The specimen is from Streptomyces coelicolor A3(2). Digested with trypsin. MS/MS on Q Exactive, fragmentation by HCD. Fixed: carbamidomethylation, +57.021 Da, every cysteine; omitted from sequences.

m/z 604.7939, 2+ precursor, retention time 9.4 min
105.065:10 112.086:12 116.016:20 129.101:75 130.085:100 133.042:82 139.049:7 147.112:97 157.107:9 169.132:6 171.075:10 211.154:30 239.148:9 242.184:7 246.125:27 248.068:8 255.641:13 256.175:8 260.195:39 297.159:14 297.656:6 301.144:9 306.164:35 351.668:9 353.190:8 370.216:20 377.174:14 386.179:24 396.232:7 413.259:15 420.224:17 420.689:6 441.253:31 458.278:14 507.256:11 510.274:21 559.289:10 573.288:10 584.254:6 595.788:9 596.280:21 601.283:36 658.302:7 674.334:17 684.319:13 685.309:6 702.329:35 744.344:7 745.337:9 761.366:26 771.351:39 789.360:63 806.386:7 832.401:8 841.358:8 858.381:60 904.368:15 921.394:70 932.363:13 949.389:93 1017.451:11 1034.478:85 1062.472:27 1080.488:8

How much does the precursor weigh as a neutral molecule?
The calculation (m/z − 1.00728) × 2 returns 1207.573 Da.

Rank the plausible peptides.
RVNACTSCIK
P(correct): 99%

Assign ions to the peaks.
m/z 147.112: y1 +K
m/z 260.195: y2 +I
m/z 420.224: y3 +C
m/z 507.256: y4 +S
m/z 256.175: b2 +RV
m/z 370.216: b3 +N
m/z 441.253: b4 +A
m/z 601.283: b5 +C
m/z 301.144: b5(2+)
m/z 702.329: b6 +T
m/z 351.668: b6(2+)
m/z 789.360: b7 +S
m/z 949.389: b8 +C
m/z 1062.472: b9 +I
m/z 129.101: y1-H2O
m/z 130.085: y1-NH3
m/z 242.184: y2-H2O
m/z 239.148: b2-NH3
m/z 353.190: b3-NH3
m/z 584.254: b5-NH3
m/z 684.319: b6-H2O
m/z 685.309: b6-NH3
m/z 771.351: b7-H2O
m/z 386.179: b7-H2O(2+)
m/z 932.363: b8-NH3
m/z 413.259: a4
m/z 573.288: a5
m/z 674.334: a6
m/z 761.366: a7
m/z 921.394: a8
m/z 1034.478: a9
m/z 595.788: precursor-H2O(2+)
m/z 596.280: precursor-NH3(2+)
m/z 248.068: int. SC
m/z 112.086: imm. R-NH3
m/z 133.042: imm. C(cam)

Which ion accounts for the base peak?
Peak m/z 130.085 -> y1-NH3: the last residue (K), charge 1+ after loss of ammonia.

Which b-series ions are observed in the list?
b2, b3, b4, b5, b6, b7, b8 and b9.